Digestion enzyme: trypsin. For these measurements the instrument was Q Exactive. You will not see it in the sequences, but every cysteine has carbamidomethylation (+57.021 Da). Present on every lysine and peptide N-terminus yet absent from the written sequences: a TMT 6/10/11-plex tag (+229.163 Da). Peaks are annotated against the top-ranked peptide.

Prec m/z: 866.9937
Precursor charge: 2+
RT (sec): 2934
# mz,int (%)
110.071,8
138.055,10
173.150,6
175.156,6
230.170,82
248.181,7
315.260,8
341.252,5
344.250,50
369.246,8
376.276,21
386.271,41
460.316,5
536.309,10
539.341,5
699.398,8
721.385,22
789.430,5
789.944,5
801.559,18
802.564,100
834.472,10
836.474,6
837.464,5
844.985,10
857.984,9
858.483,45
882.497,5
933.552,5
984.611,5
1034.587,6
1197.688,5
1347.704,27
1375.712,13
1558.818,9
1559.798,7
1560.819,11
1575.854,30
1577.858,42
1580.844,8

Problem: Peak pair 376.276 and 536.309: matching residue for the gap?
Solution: A residue mass of 160.031, that of cysteine (C) with carbamidomethylation, matches the observed gap of 160.033.

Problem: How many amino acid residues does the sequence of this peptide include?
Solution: Residue count: 11.

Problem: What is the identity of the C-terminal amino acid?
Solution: K (lysine).

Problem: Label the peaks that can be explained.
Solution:
y1 376.276
y2 536.309
y4 721.385
y5 834.472
y7 1034.587
y10 1347.704
b1 386.271
b4 699.398
b9 1197.688
b6-NH3 882.497
parent-H2O^2 857.984
parent-NH3^2 858.483
whole tag 230.170

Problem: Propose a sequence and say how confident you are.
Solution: RPSETVIGQCK
Est. probability: 99%